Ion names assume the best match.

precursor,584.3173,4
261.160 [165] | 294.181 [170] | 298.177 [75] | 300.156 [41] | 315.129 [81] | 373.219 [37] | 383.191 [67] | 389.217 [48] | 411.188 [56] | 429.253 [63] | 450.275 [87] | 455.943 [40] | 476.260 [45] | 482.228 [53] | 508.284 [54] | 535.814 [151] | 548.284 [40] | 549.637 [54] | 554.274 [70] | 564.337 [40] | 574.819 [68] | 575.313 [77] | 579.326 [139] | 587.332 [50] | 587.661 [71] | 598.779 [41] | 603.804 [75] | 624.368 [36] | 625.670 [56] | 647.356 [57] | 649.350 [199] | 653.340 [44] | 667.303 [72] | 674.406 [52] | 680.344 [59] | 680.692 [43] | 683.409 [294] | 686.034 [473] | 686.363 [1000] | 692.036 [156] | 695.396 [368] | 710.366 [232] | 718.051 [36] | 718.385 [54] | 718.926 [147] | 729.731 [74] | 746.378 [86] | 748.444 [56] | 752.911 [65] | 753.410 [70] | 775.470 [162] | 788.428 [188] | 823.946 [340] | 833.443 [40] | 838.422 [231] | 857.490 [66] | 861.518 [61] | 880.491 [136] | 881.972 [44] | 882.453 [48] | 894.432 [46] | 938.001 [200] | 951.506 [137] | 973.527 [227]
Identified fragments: 294.18 (y2), 450.28 (y4), 861.52 (y8), 695.40 (y12++), 752.91 (y13++), 788.43 (y14++), 823.95 (y15++), 549.64 (y15+++), 880.49 (y16++), 587.33 (y16+++), 938.00 (y17++), 625.67 (y17+++), 973.53 (y18++), 649.35 (y18+++), 692.04 (y19+++), 729.73 (y20+++), 261.16 (b2), 389.22 (b3), 300.16 (internal ADI), 315.13 (internal QAD), 753.41 (y13++ isotope)
Sequences that fit:
1. FLQADIAADKREDLGLQGVFK (prob. 99%)
Calculated mass: 2333.2379 Da | Precursor mass error: +0.9 ppm | Matched intensity: 37% | Bond coverage: 12 of 20 | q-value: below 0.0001 | Organism: Myxococcus xanthus | Precursor neutral mass: 2333.240 Da | Order not fixed by the main ion series: K10-D13, L14-Q17, G18-V19, F20-K21
Further peaks fit a co-eluting peptide: AFLQMAYGLR [z=2] - 579.33 (y5), 710.37 (y6), 838.42 (y7), 951.51 (y8)

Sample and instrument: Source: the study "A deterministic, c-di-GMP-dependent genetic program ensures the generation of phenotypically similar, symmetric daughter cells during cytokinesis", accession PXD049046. The specimen is from Myxococcus xanthus. Sample details: material: cells; treatment: biotin 100 µM and cephalexin 35 µg/ml; time: 4 h; medium: 1% CTT liquid medium; extract: streptavidin enrichment of biotinylated proteins, on-bead tryptic digest. Proteolysis was carried out with trypsin. The spectra come from Orbitrap Exploris 480, and fragmentation was by HCD.